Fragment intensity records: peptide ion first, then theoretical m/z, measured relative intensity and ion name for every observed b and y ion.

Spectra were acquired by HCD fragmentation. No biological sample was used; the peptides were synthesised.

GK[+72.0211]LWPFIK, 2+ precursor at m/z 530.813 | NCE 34
147.113 <165>(y1) 258.145 <793>(b2) 260.197 <298>(y2) 371.229 <184>(b3) 407.265 <90>(y3)
504.318 <1000>(y4) 557.308 <54>(b4) 690.397 <339>(y5) 803.481 <321>(y6)

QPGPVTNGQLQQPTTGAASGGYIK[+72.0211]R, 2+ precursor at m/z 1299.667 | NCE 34
175.119 <251>(y1) 226.119 <60>(b2) 375.235 <152>(y2) 488.319 <79>(y3) 751.373 <86>(b8)
765.425 <161>(y6) 852.457 <215>(y7) 923.495 <153>(y8) 924.484 <89>(y17^2+) 1051.553 <129>(y10)
1235.638 <109>(y24^2+) 1350.701 <1000>(y13) 1478.760 <264>(y14) 1606.818 <217>(y15) 1719.902 <86>(y16)
1904.982 <76>(y18)

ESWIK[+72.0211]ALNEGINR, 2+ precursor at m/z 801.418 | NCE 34
175.119 <310>(y1) 217.082 <52>(b2) 289.162 <74>(y2) 403.161 <162>(b3) 459.267 <241>(y4)
516.245 <37>(b4) 588.310 <68>(y5) 702.353 <310>(y6) 716.361 <22>(b5) 787.398 <24>(b6)
815.437 <388>(y7) 886.474 <938>(y8) 1086.590 <1000>(y9) 1199.674 <314>(y10) 1385.754 <25>(y11)

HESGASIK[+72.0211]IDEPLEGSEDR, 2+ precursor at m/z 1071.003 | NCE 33
175.119 <310>(y1) 267.109 <1000>(b2) 290.146 <163>(y2) 354.141 <128>(b3) 411.162 <53>(b4)
419.188 <22>(y3) 482.199 <298>(b5) 506.221 <19>(y4) 563.242 <394>(y5) 569.231 <206>(b6)
682.315 <219>(b7) 692.285 <130>(y6) 805.369 <29>(y7) 882.432 <258>(b8) 902.421 <642>(y8)
995.516 <148>(b9) 1031.464 <562>(y9) 1110.543 <154>(b10) 1146.491 <445>(y10) 1239.585 <132>(b11)
1259.575 <410>(y11) 1449.722 <41>(b13) 1459.691 <460>(y12) 1572.775 <140>(y13) 1578.765 <33>(b14)
1659.807 <184>(y14) 1730.844 <52>(y15) 1787.866 <93>(y16) 1874.898 <304>(y17)

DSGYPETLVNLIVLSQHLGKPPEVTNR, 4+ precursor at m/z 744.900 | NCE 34
175.119 <50>(y1) 203.066 <104>(b2) 260.088 <298>(b3) 289.162 <14>(y2) 358.190 <15>(y6^2+)
390.210 <32>(y3) 406.717 <193>(y7^2+) 416.567 <13>(y11^3+) 423.151 <80>(b4) 488.264 <15>(y13^3+)
489.278 <93>(y4) 499.275 <16>(y9^2+) 525.958 <18>(y14^3+) 555.817 <16>(y10^2+) 558.981 <27>(y15^3+)
596.676 <17>(y16^3+) 618.321 <14>(y5) 624.346 <108>(y11^2+) 634.370 <9>(y17^3+) 672.385 <15>(y18^3+)
688.376 <40>(y12^2+) 715.373 <109>(y6) 731.892 <204>(y13^2+) 750.294 <7>(b7) 776.785 <20>(y21^3+)
788.434 <283>(y14^2+) 812.426 <1000>(y7) 837.968 <500>(y15^2+) 852.150 <83>(y23^3+) 863.378 <10>(b8)
894.510 <396>(y16^2+) 906.504 <18>(y24^3+) 940.521 <67>(y8) 951.052 <171>(y17^2+) 962.447 <8>(b9)
997.543 <413>(y9) 1008.073 <422>(y18^2+) 1057.608 <286>(y19^2+) 1110.627 <181>(y10) 1114.150 <97>(y20^2+)
1164.674 <203>(y21^2+) 1189.573 <10>(b11) 1229.195 <67>(y22^2+) 1247.686 <114>(y11) 1375.744 <31>(y12)
1462.776 <73>(y13) 1575.860 <48>(y14) 1674.929 <46>(y15)

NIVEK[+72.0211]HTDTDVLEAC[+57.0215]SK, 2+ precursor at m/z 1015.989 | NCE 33
147.113 <299>(y1) 228.134 <1000>(b2) 234.145 <265>(y2) 327.203 <480>(b3) 456.245 <250>(b4)
613.288 <303>(b10^2+) 793.420 <292>(b6) 1225.570 <270>(b10)

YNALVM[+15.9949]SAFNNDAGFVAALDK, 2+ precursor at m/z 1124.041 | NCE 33
147.113 <246>(y1) 262.140 <234>(y2) 278.114 <797>(b2) 349.151 <1000>(b3) 375.224 <186>(y3)
446.261 <279>(y4) 462.235 <195>(b4) 517.298 <487>(y5) 561.303 <108>(b5) 616.366 <169>(y6)
820.456 <338>(y8) 891.493 <200>(y9) 1006.520 <136>(y10) 1234.606 <124>(y12) 1381.675 <205>(y13)
1539.744 <238>(y15) 1686.779 <177>(y16)

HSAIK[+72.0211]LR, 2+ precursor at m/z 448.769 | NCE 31
175.119 <314>(y1) 225.098 <554>(b2) 288.203 <67>(y2) 296.135 <40>(b3) 301.205 <3>(y4^2+)
305.171 <35>(b5^2+) 409.219 <93>(b4) 488.319 <80>(y3) 601.403 <149>(y4) 609.336 <61>(b5)
672.440 <652>(y5) 759.472 <1000>(y6)

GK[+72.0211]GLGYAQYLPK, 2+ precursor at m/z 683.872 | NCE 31
147.113 <369>(y1) 244.166 <1000>(y2) 258.145 <821>(b2) 315.166 <762>(b3) 357.250 <73>(y3)
428.250 <228>(b4) 470.250 <30>(y8^2+) 485.272 <89>(b5) 520.313 <85>(y4) 562.293 <13>(b10^2+)
648.372 <111>(y5) 719.409 <165>(y6) 939.493 <471>(y8) 1010.494 <68>(b9) 1052.578 <98>(y9)
1109.599 <517>(y10) 1123.578 <52>(b10) 1220.631 <77>(b11)

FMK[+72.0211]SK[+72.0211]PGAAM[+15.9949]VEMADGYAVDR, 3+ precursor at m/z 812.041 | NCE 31
175.119 <855>(y1) 279.116 <174>(b2) 290.146 <239>(y2) 312.161 <521>(y5^2+) 383.694 <13>(b5^2+)
389.214 <94>(y3) 460.251 <382>(y4) 460.731 <223>(b7^2+) 479.232 <320>(b3) 496.250 <393>(b8^2+)
531.768 <234>(b9^2+) 566.264 <169>(b4) 605.286 <175>(b10^2+) 623.315 <112>(y5) 680.336 <1000>(y6)
766.380 <373>(b5) 795.363 <841>(y7) 834.871 <531>(y16^2+) 866.400 <761>(y8) 920.455 <136>(b7)
978.445 <12>(y18^2+) 991.492 <177>(b8) 997.441 <708>(y9) 1062.529 <208>(b9) 1126.483 <641>(y10)
1209.564 <172>(b10) 1225.552 <427>(y11) 1372.587 <22>(y12)